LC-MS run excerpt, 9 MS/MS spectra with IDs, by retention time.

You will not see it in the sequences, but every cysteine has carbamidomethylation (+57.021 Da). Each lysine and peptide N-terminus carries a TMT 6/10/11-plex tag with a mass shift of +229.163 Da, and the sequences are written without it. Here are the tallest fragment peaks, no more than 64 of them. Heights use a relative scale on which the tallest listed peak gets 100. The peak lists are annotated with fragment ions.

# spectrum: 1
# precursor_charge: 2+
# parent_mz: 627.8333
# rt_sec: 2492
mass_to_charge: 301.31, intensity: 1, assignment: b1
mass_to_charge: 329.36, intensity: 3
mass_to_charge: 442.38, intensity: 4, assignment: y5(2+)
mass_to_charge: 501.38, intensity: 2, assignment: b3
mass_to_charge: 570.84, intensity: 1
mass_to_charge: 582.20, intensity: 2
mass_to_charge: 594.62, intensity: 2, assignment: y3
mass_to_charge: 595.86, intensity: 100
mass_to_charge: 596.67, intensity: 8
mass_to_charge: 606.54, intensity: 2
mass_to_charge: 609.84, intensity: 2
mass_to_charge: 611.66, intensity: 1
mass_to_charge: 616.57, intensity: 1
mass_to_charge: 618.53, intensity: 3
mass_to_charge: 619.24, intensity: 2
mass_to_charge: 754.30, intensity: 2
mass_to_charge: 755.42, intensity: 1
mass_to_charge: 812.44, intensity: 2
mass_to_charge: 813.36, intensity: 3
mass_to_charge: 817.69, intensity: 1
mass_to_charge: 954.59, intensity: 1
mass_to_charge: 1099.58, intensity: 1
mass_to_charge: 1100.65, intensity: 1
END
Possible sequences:
  AAECAM[Oxidation]K (confidence 90%)

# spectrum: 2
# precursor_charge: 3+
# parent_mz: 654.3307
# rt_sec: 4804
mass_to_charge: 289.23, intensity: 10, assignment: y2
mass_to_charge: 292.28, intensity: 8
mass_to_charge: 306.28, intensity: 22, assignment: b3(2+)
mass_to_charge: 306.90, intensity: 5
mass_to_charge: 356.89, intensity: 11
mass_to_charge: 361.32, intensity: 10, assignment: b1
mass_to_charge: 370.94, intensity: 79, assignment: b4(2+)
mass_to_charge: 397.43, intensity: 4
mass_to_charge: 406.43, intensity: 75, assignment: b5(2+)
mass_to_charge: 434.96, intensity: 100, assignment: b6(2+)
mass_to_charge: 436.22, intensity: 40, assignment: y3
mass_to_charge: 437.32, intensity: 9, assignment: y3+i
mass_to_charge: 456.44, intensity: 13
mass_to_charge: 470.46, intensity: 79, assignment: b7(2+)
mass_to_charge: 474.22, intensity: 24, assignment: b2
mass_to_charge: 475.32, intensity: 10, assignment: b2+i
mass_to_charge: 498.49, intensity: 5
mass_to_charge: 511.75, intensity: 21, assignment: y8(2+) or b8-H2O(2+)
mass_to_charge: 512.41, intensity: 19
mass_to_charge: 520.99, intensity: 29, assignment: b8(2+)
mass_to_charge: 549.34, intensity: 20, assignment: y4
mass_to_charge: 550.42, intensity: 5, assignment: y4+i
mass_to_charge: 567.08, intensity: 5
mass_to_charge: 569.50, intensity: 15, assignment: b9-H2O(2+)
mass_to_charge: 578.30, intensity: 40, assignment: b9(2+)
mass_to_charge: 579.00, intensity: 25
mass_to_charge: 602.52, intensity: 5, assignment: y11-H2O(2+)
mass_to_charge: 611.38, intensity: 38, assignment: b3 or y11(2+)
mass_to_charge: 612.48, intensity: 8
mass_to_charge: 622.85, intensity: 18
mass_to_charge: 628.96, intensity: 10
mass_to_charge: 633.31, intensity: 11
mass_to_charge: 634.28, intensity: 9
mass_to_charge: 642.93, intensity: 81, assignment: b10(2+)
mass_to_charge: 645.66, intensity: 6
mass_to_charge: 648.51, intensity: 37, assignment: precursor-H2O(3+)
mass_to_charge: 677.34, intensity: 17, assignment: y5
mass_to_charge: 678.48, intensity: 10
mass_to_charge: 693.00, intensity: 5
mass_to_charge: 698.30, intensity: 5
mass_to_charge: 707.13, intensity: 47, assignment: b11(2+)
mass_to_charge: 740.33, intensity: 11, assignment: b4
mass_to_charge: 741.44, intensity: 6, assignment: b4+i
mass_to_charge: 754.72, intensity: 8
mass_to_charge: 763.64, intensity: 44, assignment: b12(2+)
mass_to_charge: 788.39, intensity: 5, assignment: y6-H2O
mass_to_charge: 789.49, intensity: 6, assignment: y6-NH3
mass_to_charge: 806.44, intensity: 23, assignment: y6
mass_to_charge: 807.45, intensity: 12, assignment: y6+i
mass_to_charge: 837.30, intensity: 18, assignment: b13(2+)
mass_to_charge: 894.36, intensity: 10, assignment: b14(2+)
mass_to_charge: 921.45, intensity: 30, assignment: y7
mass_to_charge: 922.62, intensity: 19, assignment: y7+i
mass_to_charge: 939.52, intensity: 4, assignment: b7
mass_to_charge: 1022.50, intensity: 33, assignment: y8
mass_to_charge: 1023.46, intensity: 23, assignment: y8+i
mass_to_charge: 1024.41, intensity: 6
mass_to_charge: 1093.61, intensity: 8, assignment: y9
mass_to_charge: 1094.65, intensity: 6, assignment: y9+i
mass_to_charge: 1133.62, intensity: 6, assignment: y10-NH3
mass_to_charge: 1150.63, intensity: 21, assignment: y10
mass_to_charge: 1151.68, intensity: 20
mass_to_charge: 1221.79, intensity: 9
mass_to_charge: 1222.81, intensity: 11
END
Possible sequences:
  MIHEAGATDEQLFNR (confidence 99%)

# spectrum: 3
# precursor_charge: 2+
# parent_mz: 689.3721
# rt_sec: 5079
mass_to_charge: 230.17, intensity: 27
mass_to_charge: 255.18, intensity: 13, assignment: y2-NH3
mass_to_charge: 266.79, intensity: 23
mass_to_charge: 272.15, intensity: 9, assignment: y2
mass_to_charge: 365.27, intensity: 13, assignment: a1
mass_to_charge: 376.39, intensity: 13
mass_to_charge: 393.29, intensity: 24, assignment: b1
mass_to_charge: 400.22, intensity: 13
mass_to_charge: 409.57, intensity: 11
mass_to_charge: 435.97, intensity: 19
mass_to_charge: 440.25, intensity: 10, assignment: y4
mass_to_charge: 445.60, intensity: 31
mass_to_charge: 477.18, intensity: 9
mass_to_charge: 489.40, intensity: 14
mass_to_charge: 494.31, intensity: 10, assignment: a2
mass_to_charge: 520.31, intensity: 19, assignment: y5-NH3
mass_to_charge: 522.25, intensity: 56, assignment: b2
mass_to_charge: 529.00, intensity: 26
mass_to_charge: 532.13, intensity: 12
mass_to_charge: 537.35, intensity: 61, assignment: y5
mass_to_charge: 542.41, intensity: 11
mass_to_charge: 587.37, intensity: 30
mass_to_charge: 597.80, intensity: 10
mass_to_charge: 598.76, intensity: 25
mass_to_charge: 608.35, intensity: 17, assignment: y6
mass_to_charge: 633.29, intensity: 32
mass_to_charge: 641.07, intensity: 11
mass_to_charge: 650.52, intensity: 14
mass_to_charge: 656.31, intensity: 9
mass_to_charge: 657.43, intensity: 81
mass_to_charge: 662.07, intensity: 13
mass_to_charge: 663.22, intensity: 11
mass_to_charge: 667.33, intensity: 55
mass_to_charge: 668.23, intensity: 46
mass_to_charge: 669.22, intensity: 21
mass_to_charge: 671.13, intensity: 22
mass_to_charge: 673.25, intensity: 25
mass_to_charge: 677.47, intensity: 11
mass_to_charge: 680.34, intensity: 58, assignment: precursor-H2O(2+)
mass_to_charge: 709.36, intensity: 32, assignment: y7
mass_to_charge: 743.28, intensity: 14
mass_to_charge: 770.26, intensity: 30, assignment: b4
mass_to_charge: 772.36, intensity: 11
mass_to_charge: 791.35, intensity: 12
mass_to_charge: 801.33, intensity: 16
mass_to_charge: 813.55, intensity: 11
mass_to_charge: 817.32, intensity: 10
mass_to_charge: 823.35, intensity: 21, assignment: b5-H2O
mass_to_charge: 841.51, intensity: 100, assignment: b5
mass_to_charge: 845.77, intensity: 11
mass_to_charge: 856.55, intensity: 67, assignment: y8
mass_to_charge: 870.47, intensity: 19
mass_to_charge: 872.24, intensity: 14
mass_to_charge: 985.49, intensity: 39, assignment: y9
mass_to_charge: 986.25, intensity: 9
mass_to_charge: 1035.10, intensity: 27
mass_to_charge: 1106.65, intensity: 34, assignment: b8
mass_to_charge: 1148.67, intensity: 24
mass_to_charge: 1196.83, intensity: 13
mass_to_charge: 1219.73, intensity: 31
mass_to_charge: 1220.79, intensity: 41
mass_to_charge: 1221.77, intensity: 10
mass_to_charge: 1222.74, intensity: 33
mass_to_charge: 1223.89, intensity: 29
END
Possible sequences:
  YEFTAPPAPR (confidence 99%)

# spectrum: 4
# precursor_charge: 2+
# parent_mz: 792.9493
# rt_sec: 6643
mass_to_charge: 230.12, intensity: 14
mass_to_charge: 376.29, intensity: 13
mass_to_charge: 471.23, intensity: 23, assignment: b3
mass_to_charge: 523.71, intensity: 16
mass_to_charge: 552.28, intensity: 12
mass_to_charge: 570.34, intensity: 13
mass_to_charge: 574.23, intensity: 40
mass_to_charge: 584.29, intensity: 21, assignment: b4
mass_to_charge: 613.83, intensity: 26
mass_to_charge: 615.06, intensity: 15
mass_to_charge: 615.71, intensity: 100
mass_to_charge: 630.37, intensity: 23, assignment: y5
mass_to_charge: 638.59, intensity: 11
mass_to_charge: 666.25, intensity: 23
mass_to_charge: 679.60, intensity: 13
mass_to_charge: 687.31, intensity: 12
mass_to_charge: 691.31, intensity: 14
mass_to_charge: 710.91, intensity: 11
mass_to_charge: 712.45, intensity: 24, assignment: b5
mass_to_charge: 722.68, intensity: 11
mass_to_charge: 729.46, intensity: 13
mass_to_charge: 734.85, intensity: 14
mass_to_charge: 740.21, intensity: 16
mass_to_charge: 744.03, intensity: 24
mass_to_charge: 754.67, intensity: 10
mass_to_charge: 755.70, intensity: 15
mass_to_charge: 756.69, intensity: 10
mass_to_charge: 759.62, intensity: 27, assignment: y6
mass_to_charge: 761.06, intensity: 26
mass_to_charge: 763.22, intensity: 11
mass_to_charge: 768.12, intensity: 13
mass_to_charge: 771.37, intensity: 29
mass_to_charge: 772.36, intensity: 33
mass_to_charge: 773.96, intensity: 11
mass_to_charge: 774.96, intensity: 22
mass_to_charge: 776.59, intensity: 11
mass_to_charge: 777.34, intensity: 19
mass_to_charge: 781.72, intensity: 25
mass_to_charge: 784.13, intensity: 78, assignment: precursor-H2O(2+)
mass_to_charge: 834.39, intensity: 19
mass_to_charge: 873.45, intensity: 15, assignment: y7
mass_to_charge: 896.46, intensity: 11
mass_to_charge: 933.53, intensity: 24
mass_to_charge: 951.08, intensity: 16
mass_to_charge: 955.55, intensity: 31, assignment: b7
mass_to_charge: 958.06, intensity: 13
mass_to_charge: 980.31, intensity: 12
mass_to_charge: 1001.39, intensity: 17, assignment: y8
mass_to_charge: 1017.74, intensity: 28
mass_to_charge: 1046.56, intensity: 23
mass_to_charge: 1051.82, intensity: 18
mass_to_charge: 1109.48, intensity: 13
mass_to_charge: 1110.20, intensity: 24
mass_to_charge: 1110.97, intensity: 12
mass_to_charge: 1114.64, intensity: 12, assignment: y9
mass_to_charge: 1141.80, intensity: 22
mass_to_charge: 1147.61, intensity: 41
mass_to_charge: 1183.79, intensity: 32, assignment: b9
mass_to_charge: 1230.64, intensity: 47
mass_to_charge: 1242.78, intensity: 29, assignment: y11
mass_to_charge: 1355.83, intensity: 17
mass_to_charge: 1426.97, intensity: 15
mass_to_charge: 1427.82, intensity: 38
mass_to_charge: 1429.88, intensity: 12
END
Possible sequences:
  LGALQNEVENLR (confidence 99%)

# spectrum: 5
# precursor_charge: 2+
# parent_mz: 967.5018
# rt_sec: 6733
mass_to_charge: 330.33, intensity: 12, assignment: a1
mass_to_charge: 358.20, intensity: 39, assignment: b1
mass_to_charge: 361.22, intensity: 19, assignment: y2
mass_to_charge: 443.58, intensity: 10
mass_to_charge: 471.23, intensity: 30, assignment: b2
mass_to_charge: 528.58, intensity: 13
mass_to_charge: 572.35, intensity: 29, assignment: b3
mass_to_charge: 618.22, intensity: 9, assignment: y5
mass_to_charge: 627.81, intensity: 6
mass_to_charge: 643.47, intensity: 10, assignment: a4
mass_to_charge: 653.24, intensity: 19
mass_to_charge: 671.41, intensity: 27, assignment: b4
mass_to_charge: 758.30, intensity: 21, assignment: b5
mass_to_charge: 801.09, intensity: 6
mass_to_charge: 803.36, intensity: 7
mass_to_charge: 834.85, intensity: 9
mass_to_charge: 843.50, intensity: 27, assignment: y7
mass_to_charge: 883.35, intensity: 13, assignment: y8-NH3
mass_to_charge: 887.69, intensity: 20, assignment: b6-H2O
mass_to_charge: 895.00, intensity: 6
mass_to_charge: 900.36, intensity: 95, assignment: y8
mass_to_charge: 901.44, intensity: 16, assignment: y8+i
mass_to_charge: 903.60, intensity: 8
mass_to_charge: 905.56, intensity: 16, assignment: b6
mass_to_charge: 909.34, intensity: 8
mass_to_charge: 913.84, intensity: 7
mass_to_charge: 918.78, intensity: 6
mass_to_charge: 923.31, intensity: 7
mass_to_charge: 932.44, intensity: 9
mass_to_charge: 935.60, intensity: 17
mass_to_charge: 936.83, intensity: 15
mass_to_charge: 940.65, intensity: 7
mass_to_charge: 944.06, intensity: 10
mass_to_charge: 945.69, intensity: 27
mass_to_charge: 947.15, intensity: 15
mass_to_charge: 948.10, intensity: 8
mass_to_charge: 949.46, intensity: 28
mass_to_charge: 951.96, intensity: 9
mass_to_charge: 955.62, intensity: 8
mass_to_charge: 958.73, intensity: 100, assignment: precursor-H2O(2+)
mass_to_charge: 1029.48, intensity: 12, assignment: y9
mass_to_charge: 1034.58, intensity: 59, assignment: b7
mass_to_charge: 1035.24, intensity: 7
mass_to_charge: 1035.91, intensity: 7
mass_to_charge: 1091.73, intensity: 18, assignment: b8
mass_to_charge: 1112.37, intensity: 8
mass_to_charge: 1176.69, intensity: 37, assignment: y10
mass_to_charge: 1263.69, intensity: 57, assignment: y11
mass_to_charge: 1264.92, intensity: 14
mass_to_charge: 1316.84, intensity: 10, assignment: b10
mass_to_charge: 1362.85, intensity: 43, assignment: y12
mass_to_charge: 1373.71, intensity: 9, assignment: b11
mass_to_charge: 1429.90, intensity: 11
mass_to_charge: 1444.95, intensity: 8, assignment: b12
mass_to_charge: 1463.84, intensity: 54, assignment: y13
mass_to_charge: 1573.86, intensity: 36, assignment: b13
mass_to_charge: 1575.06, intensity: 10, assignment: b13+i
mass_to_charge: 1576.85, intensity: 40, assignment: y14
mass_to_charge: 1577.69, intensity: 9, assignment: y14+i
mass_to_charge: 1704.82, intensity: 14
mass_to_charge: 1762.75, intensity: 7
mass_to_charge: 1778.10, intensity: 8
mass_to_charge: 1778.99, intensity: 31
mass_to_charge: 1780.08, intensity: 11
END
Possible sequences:
  QLTVSFEGPQGAEWR (confidence 99%)

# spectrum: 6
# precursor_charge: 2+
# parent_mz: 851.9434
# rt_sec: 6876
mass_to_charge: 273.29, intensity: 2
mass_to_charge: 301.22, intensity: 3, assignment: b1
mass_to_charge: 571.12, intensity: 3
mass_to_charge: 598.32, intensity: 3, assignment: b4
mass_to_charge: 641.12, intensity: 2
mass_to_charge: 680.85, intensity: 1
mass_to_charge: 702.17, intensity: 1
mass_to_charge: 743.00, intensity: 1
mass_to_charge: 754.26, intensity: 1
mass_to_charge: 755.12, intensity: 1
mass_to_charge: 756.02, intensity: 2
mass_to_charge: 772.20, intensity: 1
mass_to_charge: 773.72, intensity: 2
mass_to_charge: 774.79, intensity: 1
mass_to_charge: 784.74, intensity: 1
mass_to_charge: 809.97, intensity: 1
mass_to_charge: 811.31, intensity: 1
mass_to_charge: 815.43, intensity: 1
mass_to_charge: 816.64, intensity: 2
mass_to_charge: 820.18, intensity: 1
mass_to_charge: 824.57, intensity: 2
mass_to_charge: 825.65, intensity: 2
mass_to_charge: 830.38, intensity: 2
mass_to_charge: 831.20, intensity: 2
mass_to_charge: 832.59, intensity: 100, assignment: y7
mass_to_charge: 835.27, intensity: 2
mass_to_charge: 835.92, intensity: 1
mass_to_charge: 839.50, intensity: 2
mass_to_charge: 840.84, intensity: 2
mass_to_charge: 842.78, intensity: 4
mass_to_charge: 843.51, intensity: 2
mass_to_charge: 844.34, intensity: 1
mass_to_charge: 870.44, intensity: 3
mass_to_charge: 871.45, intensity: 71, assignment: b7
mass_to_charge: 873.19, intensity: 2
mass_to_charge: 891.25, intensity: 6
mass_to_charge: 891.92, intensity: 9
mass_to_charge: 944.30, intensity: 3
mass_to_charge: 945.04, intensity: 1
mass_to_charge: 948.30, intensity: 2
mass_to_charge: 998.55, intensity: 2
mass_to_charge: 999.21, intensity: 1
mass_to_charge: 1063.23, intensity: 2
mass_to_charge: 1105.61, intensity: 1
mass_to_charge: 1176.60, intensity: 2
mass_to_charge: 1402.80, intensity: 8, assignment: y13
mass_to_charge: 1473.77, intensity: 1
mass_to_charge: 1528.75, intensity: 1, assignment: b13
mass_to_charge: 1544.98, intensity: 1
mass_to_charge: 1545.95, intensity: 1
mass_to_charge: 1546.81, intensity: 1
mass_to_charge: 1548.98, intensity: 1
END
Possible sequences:
  APAESADPGFGWLR (confidence 90%)

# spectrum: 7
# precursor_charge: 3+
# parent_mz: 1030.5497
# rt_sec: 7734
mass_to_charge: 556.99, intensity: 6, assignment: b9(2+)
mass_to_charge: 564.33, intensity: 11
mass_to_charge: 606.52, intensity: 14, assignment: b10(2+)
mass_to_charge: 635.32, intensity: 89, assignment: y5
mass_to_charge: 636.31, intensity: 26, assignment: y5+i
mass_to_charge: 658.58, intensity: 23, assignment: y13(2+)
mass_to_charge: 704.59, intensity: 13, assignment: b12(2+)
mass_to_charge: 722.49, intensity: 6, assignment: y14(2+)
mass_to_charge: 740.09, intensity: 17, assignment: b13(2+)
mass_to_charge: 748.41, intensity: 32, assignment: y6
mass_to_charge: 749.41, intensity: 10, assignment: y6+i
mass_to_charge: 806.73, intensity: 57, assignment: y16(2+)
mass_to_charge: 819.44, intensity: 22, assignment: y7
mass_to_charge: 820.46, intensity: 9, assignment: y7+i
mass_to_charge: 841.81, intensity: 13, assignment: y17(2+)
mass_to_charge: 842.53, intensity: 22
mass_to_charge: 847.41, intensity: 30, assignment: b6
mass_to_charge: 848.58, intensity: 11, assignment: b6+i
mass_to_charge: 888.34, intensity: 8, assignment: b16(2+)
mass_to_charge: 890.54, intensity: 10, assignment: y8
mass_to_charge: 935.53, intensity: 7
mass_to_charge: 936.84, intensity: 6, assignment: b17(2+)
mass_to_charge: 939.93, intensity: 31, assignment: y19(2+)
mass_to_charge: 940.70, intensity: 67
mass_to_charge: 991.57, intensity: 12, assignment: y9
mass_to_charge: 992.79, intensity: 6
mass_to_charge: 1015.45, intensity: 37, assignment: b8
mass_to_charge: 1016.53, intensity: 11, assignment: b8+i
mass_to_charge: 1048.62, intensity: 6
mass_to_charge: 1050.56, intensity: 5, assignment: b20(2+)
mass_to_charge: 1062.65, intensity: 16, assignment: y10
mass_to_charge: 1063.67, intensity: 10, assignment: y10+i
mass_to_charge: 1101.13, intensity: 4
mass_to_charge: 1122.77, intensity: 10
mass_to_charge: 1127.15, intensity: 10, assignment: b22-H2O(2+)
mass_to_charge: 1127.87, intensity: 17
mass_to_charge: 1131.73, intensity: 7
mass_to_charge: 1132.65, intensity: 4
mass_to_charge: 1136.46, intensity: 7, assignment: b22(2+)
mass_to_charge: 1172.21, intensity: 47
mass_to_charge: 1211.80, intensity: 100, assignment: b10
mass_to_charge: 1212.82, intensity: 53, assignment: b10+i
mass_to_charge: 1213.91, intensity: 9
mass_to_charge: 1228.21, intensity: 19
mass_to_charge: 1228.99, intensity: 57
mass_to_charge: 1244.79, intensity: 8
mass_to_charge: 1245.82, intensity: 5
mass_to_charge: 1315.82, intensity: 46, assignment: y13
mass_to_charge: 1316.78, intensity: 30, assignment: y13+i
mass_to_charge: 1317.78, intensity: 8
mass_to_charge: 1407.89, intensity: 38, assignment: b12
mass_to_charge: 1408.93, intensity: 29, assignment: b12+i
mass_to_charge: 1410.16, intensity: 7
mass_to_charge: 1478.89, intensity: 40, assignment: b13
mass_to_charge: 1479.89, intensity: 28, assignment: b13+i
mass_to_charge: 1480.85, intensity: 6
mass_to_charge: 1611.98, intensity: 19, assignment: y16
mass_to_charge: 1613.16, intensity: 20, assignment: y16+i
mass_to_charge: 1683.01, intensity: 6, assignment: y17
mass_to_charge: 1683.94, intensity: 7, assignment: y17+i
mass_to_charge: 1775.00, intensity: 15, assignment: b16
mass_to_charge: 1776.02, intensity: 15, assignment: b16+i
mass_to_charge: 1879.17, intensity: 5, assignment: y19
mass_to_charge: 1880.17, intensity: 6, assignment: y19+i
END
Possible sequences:
  AGEMTQPAPVPVAPAQPGVATAALPSFER (confidence 90%)

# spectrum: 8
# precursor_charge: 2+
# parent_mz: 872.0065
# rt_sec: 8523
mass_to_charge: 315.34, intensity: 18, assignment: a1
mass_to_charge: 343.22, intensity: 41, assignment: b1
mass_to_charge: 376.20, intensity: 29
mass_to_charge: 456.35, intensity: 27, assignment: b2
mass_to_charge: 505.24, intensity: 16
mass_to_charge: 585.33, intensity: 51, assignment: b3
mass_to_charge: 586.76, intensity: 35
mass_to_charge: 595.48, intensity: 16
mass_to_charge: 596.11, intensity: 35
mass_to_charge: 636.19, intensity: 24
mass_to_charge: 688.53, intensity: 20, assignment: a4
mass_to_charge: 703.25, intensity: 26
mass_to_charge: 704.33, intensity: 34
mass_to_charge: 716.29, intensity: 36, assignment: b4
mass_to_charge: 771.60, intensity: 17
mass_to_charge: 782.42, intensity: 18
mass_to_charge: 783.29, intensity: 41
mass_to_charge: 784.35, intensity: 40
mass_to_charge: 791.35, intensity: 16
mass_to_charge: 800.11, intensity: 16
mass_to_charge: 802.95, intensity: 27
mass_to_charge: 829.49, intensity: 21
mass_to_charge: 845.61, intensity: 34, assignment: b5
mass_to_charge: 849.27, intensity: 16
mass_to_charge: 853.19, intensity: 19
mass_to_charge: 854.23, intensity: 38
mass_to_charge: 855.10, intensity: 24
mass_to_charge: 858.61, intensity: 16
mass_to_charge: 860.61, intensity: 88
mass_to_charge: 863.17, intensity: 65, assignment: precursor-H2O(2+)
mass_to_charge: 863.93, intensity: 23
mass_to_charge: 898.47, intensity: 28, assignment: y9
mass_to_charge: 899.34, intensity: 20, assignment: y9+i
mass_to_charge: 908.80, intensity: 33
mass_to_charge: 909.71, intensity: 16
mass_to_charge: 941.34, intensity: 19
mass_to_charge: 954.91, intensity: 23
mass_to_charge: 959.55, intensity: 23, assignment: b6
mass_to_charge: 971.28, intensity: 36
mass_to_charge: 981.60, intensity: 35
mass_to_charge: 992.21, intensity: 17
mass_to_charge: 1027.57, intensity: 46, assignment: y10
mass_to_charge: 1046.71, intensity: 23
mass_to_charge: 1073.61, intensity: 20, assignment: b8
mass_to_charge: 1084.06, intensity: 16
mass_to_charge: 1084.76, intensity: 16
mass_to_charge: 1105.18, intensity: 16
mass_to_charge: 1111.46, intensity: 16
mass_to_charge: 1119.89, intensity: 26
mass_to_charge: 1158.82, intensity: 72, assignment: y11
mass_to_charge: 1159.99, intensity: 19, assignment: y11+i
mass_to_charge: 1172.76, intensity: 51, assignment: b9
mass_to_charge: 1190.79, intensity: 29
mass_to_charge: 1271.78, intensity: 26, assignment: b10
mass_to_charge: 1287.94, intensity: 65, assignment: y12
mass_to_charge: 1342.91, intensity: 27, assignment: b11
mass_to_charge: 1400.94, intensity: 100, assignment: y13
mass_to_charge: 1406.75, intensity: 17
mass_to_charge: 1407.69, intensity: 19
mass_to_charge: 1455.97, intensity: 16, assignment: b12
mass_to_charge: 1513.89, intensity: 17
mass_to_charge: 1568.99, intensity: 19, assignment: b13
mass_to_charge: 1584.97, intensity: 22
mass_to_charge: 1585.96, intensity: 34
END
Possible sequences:
  ILEMENGGVVALLR (confidence 99%)

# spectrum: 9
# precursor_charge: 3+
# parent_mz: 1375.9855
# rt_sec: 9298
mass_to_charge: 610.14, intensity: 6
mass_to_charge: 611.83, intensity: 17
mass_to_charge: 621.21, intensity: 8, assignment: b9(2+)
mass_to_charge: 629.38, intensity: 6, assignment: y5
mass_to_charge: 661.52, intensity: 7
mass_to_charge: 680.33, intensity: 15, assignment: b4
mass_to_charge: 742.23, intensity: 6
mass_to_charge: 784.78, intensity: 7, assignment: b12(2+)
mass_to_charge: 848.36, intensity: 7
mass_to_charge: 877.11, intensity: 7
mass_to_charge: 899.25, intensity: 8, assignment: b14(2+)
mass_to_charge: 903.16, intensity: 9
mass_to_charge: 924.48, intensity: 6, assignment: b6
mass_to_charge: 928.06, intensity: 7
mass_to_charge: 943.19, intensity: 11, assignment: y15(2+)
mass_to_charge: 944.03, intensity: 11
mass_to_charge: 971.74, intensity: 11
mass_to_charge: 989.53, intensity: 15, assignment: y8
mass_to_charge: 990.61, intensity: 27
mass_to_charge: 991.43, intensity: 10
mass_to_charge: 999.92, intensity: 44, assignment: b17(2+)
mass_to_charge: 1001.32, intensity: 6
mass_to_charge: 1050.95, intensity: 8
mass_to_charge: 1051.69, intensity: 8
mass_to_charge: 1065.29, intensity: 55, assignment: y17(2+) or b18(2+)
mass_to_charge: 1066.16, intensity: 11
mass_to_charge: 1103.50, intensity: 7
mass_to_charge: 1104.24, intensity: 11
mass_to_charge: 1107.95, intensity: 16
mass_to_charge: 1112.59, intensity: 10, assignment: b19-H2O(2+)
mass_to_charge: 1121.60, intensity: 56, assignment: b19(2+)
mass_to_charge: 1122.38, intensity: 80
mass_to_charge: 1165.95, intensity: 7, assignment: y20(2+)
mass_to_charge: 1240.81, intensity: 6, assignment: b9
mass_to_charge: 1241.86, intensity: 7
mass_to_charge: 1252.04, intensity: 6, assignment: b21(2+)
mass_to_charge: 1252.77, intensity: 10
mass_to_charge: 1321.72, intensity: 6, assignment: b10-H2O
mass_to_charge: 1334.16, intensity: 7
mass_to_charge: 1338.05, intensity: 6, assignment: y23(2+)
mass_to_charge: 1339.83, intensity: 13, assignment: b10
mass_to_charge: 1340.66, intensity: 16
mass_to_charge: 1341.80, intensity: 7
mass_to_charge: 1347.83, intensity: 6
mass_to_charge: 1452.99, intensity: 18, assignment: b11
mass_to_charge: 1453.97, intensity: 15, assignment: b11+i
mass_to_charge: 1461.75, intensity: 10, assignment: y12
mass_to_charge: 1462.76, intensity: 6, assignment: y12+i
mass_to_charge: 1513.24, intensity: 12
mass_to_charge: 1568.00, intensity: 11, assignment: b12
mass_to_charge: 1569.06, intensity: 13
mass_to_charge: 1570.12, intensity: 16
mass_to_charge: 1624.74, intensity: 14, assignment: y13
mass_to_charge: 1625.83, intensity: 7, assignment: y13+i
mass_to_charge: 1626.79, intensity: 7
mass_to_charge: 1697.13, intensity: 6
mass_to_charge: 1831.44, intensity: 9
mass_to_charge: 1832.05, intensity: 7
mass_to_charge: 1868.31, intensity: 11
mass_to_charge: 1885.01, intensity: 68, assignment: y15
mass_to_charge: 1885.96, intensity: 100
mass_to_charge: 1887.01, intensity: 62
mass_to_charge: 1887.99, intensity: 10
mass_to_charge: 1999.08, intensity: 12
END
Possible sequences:
  HLEAPFSQTVIDQTGSGMIPYYDEDLSCLYFGSR (confidence 90%)

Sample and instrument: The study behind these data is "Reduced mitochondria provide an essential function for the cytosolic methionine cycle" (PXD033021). Sample from Paratrimastix pyriformis. The study maps the subcellular proteome of the free-living anaerobic flagellate Paratrimastix pyriformis, which has reduced mitochondria, using LOPIT. Differential centrifugation fractions were TMT-labelled, pooled into one multiplex and split into high-pH reversed-phase fractions, to assign proteins to organelles including those of one-carbon folate metabolism. The sample: material: cells; tmt channels: differential centrifugation subcellular fractions (LOPIT). Proteins were proteolysed with trypsin. MS/MS on Orbitrap Fusion, fragmentation by CID. Fragment tolerance: 0.5 m/z.